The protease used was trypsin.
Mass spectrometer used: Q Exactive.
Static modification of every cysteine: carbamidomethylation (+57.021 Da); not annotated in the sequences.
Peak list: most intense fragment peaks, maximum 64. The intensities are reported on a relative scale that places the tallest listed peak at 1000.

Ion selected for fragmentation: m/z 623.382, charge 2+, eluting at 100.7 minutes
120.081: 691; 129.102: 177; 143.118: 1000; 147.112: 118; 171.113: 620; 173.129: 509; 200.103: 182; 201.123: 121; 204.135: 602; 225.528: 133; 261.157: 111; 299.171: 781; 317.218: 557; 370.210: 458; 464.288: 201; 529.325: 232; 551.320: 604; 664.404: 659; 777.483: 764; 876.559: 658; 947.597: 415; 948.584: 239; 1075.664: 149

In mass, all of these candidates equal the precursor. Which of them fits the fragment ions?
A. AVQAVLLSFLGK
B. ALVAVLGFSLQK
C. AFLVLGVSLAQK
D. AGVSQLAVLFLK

A, which is AVQAVLLSFLGK.

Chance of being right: 99%
Peak annotations: [(120.081, "imm F"), (129.102, "y1-18"), (143.118, "a2"), (147.112, "y1"), (171.113, "b2"), (173.129, "int LS-28"), (200.103, "int QA"), (201.123, "int LS"), (204.135, "y2"), (299.171, "b3"), (317.218, "y3"), (370.210, "b4"), (464.288, "y4"), (529.325, "y10-18(2+)"), (551.320, "y5"), (664.404, "y6"), (777.483, "y7"), (876.559, "y8"), (947.597, "y9"), (1075.664, "y10")]